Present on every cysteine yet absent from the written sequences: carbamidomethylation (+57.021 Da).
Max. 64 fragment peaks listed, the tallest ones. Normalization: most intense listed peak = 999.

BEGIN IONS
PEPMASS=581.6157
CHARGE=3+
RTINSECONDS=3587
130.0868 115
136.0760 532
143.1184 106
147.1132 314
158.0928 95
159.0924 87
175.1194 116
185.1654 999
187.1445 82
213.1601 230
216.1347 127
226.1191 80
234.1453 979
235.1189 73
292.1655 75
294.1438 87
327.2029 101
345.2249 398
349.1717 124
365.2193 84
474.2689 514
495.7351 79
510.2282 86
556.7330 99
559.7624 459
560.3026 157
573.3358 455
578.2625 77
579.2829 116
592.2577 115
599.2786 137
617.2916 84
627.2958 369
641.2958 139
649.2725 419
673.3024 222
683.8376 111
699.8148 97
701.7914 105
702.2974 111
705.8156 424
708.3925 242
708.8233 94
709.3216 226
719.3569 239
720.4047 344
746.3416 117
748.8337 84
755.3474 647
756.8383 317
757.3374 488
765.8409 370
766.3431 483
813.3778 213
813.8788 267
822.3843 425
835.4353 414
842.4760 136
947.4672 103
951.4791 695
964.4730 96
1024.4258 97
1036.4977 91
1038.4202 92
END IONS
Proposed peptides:
#1 VLNASAIPEGQYIDSK with a potassium ion in place of a proton (+37.956 Da); the site is not settled | 0.40
Marked peaks:
- 147.1132: y1
- 234.1453: y2
- 349.1717: y3
- 673.3024: y12^2+
- 708.8233: y13^2+
- 765.8409: y14^2+
- 822.3843: y15^2+
- 213.1601: b2
- 327.2029: b3
- 130.0868: y1-NH3
- 216.1347: y2-H2O
- 699.8148: y13-H2O^2+
- 756.8383: y14-H2O^2+
- 757.3374: y14-NH3^2+
- 813.3778: y15-H2O^2+
- 813.8788: y15-NH3^2+
- 185.1654: a2
- 136.0760: imm. Y
- 766.3431: y14^2+ M+1

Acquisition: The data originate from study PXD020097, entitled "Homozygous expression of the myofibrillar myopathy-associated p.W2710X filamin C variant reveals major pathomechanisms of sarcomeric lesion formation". The analysed material came from Mus musculus. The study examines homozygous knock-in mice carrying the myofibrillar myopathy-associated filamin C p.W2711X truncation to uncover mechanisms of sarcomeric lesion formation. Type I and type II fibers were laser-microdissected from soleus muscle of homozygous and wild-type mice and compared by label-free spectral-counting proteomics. The sample: material: soleus muscle fiber sarcoplasm, laser-microdissected; extract: tryptic digest. Enzymatic digestion was performed using trypsin. Mass spectrometer used: Q Exactive.